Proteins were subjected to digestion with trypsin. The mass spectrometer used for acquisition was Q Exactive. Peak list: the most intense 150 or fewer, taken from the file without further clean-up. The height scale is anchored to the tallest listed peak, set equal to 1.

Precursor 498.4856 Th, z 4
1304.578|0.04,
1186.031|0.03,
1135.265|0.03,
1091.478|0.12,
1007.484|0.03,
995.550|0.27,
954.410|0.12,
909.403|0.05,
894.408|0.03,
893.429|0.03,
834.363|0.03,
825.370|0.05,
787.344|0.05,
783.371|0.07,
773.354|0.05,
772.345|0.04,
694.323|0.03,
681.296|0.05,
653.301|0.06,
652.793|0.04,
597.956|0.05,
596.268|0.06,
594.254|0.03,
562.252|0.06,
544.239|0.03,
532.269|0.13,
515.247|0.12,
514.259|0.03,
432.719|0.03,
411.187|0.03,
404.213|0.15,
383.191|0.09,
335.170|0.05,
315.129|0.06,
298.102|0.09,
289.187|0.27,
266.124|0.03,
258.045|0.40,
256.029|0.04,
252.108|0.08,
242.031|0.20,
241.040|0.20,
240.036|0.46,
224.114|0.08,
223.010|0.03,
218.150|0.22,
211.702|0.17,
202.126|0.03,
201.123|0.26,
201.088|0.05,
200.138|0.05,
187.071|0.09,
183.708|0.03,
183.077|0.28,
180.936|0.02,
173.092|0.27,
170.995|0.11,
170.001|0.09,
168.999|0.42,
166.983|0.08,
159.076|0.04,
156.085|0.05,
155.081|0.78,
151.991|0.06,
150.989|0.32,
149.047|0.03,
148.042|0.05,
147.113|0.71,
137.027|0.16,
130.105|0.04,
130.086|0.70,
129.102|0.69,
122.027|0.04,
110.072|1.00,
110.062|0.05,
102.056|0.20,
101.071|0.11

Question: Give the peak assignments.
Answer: y1 at 147.11, y2 at 218.15, y3 at 289.19, y4 at 404.21, y5 at 532.27, y6^2 at 335.17, y7 at 783.37, b2 at 201.09, y1-18 at 129.10, y1-17 at 130.09, y2-18 at 200.14, y2-17 at 201.12, y5-18 at 514.26, y5-17 at 515.25, y8-18^2 at 432.72, y13-17^2 at 773.35, b2-18 at 183.08, b3-18 at 298.10, b4-18 at 411.19, b7-18 at 825.37, b8-18 at 954.41, b9-18 at 1091.48, b10-17^2 at 596.27, b11-18 at 1304.58, b11-18^2 at 652.79, a1 at 102.06, a2 at 173.09, int AD-28 at 159.08, int AD at 187.07, int NH-28 at 224.11, int NH at 252.11, int HQ at 266.12, int QDA at 315.13, int EREE at 544.24, imm(Q) at 101.07, imm(H) at 110.07, y1-18 isotope at 130.11, y2-17 isotope at 202.13, b11-18^2 isotope at 653.30

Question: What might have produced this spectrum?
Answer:
#1 EADIEREEHVNHQDAAK (99%)

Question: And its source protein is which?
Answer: PTS system sucrose-specific EIIBC component (sacP, P05306), residues 80 to 96.

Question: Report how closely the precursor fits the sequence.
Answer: The deviation from the calculated m/z of 498.4858 is -0.4 ppm.

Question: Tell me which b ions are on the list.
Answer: b2.

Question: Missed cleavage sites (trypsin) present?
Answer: Missed cleavage count: 1; located after R6.